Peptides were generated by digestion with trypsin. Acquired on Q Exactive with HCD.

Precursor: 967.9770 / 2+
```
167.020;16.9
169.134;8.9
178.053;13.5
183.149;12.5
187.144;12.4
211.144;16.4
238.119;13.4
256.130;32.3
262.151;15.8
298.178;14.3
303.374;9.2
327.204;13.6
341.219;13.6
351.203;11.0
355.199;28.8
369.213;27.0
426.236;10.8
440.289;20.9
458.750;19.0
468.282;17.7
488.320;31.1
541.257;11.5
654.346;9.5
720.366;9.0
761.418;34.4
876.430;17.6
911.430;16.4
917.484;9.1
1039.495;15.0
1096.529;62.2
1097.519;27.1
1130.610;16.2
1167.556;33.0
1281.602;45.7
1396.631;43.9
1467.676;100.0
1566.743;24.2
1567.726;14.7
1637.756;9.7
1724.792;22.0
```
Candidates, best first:
1. LPSAVADNAGYDSADLISR | very strong
PTMs: none | Theoretical neutral mass: 1933.9381 Da | Error: +0.7 ppm | Backbone bonds with an ion: 14 of 18 | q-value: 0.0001 | Stretches of unproven order: S13-D15, S18-R19
Fragment matches: y14 (1467.676) | y10 (1096.529) | y12 (1281.602) | y13 (1396.631) | y7 (761.418) | y11 (1167.556) | internal PSA (256.130) | y4 (488.320) | internal PSAV (355.199) | b4 (369.213) | y15 (1566.743) | y17 (1724.792) | a5 (440.289) | b5 (468.282) | y8 (876.430) | y18++ (911.430) | b2 (211.144) | y2 (262.151) | y9 (1039.495) | b3 (298.178) | a4 (341.219) | internal PSA-H2O (238.119) | a2 (183.149) | b4-H2O (351.203) | internal PSAVA (426.236) | y16 (1637.756) | b7 (654.346)